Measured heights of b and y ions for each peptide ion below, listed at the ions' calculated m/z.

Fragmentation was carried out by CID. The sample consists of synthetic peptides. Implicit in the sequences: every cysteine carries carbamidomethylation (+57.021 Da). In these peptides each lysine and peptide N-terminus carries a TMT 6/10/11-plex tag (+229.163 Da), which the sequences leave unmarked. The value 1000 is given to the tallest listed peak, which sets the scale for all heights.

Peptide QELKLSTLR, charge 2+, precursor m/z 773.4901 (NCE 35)
> (288.2030 60) = y2
> (358.2288 440) = b1
> (389.2507 70) = y3
> (473.8160 130) = y6(2+)
> (476.2827 230) = y4
> (479.3103 220) = b4(2+)
> (487.2714 640) = b2
> (530.3580 480) = y7(2+)
> (535.8524 150) = b5(2+)
> (579.3683 370) = b6(2+)
> (589.3668 370) = y5
> (594.8793 150) = y8(2+)
> (600.3555 230) = b3
> (629.8922 760) = b7(2+)
> (686.4342 1000) = b8(2+)
> (946.6247 390) = y6
> (957.6133 450) = b4
> (1059.7087 830) = y7
> (1070.6974 230) = b5
> (1157.7294 130) = b6
> (1188.7513 600) = y8
> (1258.7771 210) = b7
> (1371.8612 510) = b8

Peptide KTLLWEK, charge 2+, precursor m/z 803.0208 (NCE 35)
> (376.2757 880) = y1
> (402.7445 30) = y4(2+)
> (457.8256 90) = b4(2+)
> (505.3183 460) = y2
> (509.8104 10) = y6(2+)
> (550.8652 70) = b5(2+)
> (587.4281 790) = b1
> (615.3865 310) = b6(2+)
> (688.4758 540) = b2
> (691.3976 1000) = y3
> (914.6439 910) = b4
> (917.5658 440) = y5
> (1018.6135 940) = y6
> (1100.7233 450) = b5
> (1229.7659 740) = b6

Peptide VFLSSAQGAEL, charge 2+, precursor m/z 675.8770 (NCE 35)
> (261.1445 185) = y2
> (329.2386 185) = b1
> (389.2031 111) = y4
> (476.3070 185) = b2
> (517.2617 481) = y5
> (588.2988 185) = y6
> (589.3911 519) = b3
> (762.3629 148) = y8
> (763.4551 185) = b5
> (834.4922 519) = b6
> (875.4469 74) = y9
> (962.5508 703) = b7
> (1019.5723 148) = b8
> (1022.5153 148) = y10
> (1090.6094 1000) = b9

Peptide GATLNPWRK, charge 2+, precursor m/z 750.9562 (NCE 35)
> (287.1917 90) = b1
> (358.2288 120) = b2
> (376.2757 400) = y1
> (408.2581 50) = y4(2+)
> (459.2765 190) = b3
> (465.2796 30) = y5(2+)
> (521.8216 40) = y6(2+)
> (532.3768 60) = y2
> (563.3220 140) = b8(2+)
> (572.3605 770) = b4
> (607.8640 40) = y8(2+)
> (686.4034 600) = b5
> (718.4562 1000) = y3
> (783.4562 30) = b6
> (815.5089 450) = y4
> (929.5519 230) = y5
> (969.5355 70) = b7
> (1042.6359 110) = y6
> (1125.6366 260) = b8
> (1143.6836 220) = y7
> (1214.7207 20) = y8

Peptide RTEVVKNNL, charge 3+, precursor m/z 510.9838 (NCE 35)
> (193.6393 62) = b1(2+)
> (244.1631 125) = b2(2+)
> (308.6844 625) = b3(2+)
> (358.2186 375) = b4(2+)
> (386.2713 125) = b1
> (407.7528 250) = b5(2+)
> (408.7607 62) = y5(2+)
> (458.2949 1000) = y6(2+)
> (573.3400 62) = y8(2+)
> (586.3818 562) = b6(2+)
> (616.3616 62) = b3
> (643.4033 188) = b7(2+)
> (700.4247 500) = b8(2+)
> (715.4300 62) = b4
> (717.4457 375) = y4
> (814.4984 62) = b5
> (816.5141 188) = y5
> (915.5825 188) = y6

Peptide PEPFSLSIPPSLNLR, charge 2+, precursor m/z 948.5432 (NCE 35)
> (398.7374 10) = y7(2+)
> (402.2459 20) = y3
> (455.2794 30) = y8(2+)
> (456.2656 370) = b2
> (515.3300 20) = y4
> (553.3184 30) = b3
> (555.3375 10) = y10(2+)
> (602.3621 40) = y5
> (672.3877 80) = y12(2+)
> (699.4148 90) = y6
> (700.3867 120) = b4
> (720.9141 30) = y13(2+)
> (785.4354 20) = y14(2+)
> (787.4188 110) = b5
> (796.4676 1000) = y7
> (900.5028 180) = b6
> (909.5516 120) = y8
> (987.5349 390) = b7
> (996.5837 190) = y9
> (1100.6189 480) = b8
> (1109.6677 120) = y10
> (1196.6997 130) = y11
> (1197.6716 90) = b9
> (1343.7682 50) = y12
> (1440.8209 670) = y13
> (1494.8406 20) = b12
> (1569.8635 30) = y14
> (1608.8834 10) = b13
> (1721.9675 80) = b14

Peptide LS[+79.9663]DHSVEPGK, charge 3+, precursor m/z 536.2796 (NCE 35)
> (217.1522 10) = y2(2+)
> (265.6786 340) = y3(2+)
> (330.1999 30) = y4(2+)
> (343.2543 20) = b1
> (376.2757 310) = y1
> (379.7341 10) = y5(2+)
> (381.6729 120) = b4(2+)
> (423.2502 10) = y6(2+)
> (425.1889 270) = b5(2+)
> (433.2972 250) = y2
> (474.7231 140) = b6(2+)
> (491.7796 170) = y7(2+)
> (510.2526 90) = b2
> (530.3500 1000) = y3
> (549.2931 40) = y8(2+)
> (587.7708 40) = b8(2+)
> (616.2815 20) = b9(2+)
> (625.2796 60) = b3
> (632.7922 20) = y9(2+)
> (659.3926 340) = y4
> (758.4610 80) = y5
> (762.3385 70) = b4
> (845.4930 50) = y6
> (948.4389 20) = b6
> (1077.4816 90) = b7

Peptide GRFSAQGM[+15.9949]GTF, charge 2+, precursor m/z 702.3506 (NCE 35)
> (267.1339 47) = y2
> (287.1917 23) = b1
> (324.1554 23) = y3
> (374.7188 23) = b5(2+)
> (438.7481 267) = b6(2+)
> (443.2928 93) = b2
> (467.2588 209) = b7(2+)
> (471.1908 23) = y4
> (528.2123 105) = y5
> (540.7766 302) = b8(2+)
> (569.2872 244) = b9(2+)
> (590.3612 81) = b3
> (619.8111 1000) = b10(2+)
> (656.2708 47) = y6
> (677.3932 93) = b4
> (727.3079 47) = y7
> (748.4304 198) = b5
> (814.3400 23) = y8
> (876.4889 349) = b6
> (933.5104 140) = b7
> (961.4084 23) = y9
> (1080.5458 70) = b8
> (1117.5095 12) = y10
> (1137.5673 35) = b9
> (1238.6149 12) = b10

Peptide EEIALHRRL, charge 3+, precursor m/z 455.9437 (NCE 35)
> (359.2128 91) = b1
> (383.2458 182) = y6(2+)
> (439.7878 1000) = y7(2+)
> (444.3041 273) = y3
> (488.2554 545) = b2
> (504.3091 182) = y8(2+)
> (539.8140 273) = b7(2+)
> (601.3395 182) = b3
> (617.8645 182) = b8(2+)
> (672.3766 273) = b4
> (785.4606 91) = b5

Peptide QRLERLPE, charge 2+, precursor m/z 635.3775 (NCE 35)
> (245.1132 132) = y2
> (257.6528 26) = y4(2+)
> (358.1973 105) = y3
> (378.7162 105) = y6(2+)
> (456.7825 1000) = b5(2+)
> (513.3245 395) = b6(2+)
> (514.2984 763) = y4
> (561.8509 553) = b7(2+)
> (643.3409 53) = y5
> (756.4250 579) = y6
> (912.5261 79) = y7

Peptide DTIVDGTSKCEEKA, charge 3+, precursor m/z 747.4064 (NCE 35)
> (345.1971 120) = b1
> (446.2448 90) = b2
> (447.3128 140) = y2
> (559.3289 130) = b3
> (576.3555 100) = y3
> (611.8469 60) = y6(2+)
> (655.3629 90) = y7(2+)
> (658.3973 100) = b4
> (688.3953 50) = b9(2+)
> (705.3980 60) = y4
> (734.3975 1000) = y9(2+)
> (768.4106 40) = b10(2+)
> (773.4243 760) = b5
> (791.9110 120) = y10(2+)
> (830.4457 20) = b6
> (832.9319 150) = b11(2+)
> (841.4452 180) = y11(2+)
> (865.4287 90) = y5
> (897.9872 210) = y12(2+)
> (931.4934 30) = b7
> (948.5110 260) = y13(2+)
> (1018.5255 20) = b8
> (1222.6865 10) = y6
> (1309.7186 30) = y7